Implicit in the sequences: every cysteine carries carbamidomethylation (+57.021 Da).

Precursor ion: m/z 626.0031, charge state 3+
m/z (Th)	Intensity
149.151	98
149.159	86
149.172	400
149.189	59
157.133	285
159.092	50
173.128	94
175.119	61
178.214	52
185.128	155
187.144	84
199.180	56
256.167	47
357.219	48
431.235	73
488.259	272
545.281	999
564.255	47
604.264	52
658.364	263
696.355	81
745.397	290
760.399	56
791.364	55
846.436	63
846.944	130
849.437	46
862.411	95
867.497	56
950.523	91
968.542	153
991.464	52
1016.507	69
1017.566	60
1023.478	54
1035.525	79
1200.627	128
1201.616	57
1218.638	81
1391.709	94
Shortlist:
* ALATKPGLDTYSLGGGGAAR [very strong]
Modified residues: none
Error: +1.3 ppm
Intensity explained: 66%
Bond coverage: 12 of 19
Source protein: Alpha-N-acetylglucosaminidase (NAGLU, A0A5F8AMJ9)
Observed mass: 1874.987 Da
Ion assignments: y1 175.119; y5 431.235; y6 488.259; y7 545.281; y8 658.364; y9 745.397; y15 1391.709; y15 2+ 696.355; y16 2+ 760.399; y18 2+ 846.436; b2 185.128; b3 256.167; b4 357.219; b9 867.497; b10 968.542; b12 1218.638; b10-H2O 950.523; b12-H2O 1200.627; b12-NH3 1201.616; a2 157.133

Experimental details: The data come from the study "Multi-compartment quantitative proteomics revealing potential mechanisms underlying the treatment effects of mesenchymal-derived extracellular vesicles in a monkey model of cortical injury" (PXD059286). The sample was taken from Macaca mulatta. Experimental condition: material: depleted plasma; health: cortical injury of primary motor cortex; time: 14 days after injury (before second infusion). For digestion, trypsin was used. Instrument and fragmentation method: Orbitrap Fusion Lumos, HCD.